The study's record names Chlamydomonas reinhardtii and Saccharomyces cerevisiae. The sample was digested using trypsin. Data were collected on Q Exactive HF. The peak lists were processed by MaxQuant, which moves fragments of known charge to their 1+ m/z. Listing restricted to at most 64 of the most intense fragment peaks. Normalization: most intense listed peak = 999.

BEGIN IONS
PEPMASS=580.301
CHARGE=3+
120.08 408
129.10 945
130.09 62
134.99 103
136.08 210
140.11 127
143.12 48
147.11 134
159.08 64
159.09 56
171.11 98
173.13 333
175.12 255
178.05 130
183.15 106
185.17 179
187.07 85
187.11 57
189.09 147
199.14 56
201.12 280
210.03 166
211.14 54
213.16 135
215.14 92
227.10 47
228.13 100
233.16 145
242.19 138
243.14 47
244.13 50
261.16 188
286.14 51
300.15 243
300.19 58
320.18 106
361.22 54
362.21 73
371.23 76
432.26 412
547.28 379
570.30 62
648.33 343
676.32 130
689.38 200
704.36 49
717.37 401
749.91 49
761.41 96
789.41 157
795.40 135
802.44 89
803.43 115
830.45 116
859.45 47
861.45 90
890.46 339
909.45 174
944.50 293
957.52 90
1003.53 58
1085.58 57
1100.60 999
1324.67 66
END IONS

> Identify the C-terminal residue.
R (arginine).

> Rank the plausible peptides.
AASRPSFINFTDASVR
Probability correct: 0.99
Alternatives: n/a

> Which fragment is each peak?
120.08 imm F; 175.12 y1; 361.22 y3; 432.26 y4; 547.28 y5; 570.30 b6; 648.33 y6; 689.38 a7; 717.37 b7; 795.40 y7; 830.45 b8; 909.45 y8; 944.50 b9

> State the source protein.
Protein SKG3 (SKG3, Q06315, Saccharomyces cerevisiae), residues 149 to 164.